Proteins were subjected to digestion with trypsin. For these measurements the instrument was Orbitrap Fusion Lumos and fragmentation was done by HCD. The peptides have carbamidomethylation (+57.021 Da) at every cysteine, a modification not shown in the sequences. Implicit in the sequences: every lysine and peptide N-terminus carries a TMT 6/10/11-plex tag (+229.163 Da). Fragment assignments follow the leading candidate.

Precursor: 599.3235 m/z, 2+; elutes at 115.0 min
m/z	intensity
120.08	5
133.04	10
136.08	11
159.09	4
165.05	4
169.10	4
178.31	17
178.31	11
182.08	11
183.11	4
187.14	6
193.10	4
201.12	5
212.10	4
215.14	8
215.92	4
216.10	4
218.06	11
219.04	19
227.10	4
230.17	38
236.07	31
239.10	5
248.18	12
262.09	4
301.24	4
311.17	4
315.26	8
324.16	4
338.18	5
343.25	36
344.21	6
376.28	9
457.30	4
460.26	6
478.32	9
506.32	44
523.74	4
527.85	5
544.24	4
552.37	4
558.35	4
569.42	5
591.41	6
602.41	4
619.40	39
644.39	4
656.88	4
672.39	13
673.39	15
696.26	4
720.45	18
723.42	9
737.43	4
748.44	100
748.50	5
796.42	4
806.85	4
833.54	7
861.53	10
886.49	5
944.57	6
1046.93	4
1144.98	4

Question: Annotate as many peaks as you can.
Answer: imm. C(cam) = 133.04, imm. Y = 136.08, int LT-CO = 187.14, int LT = 215.14, y2-H2O = 218.06, intact tag = 230.17, y2 = 236.07, int TC = 262.09, a1 = 315.26, b1 = 343.25, a2 = 478.32, b2 = 506.32, a3 = 591.41, b3 = 619.40, a4 = 720.45, b4 = 748.44, a5 = 833.54, b5 = 861.53, b6-H2O = 944.57

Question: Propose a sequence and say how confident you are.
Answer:
1) LYLELTCG (prob. 0.99)